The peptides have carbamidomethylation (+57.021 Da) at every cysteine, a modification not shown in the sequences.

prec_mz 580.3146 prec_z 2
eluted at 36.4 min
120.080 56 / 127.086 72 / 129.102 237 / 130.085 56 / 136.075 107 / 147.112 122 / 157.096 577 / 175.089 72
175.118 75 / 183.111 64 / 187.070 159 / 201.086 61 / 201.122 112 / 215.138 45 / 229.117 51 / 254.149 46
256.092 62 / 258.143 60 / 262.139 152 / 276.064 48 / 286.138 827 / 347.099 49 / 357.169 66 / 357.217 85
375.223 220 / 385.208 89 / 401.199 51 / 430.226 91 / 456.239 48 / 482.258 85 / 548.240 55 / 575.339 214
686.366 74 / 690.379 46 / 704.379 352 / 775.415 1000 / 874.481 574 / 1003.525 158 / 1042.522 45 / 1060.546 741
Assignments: y1 = 147.112 | y2 = 262.139 | y3 = 375.223 | y5 = 575.339 | y6 = 704.379 | y7 = 775.415 | y8 = 874.481 | y9 = 1003.525 | y10 = 1060.546 | b2 = 157.096 | b3 = 286.138 | b4 = 385.208 | b5 = 456.239 | y1-NH3 = 130.085 | y6-H2O = 686.366 | a2 = 129.102 | a3 = 258.143 | int SI-H2O = 183.111 | int GE = 187.070 | int AE = 201.086 | int SI = 201.122 | int EV = 229.117 | int AESI = 401.199
Peptide matches:
1. VGEVAESILDK (99%)
Mods: none; Chemical formula: C50H86N12O19; Monoisotopic mass: 1158.6132 Da; Intensity explained: 84%; Bond coverage: 9 of 10; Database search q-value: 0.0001; Protein: LiPocalin-Related protein (lpr-4, Q23164); Residues: 52-62; Species: Caenorhabditis elegans; Measured neutral mass: 1158.615 Da; Stretches of unproven order: S7-I8

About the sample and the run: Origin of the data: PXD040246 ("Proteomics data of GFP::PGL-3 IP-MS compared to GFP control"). This sample is of Caenorhabditis elegans origin. Recorded for this sample: material: embryos; treatment: heat stress (26 °C); extract: GFP-Trap immunoprecipitation. Enzyme: trypsin. Spectra from Orbitrap Exploris 480, fragmentation method HCD.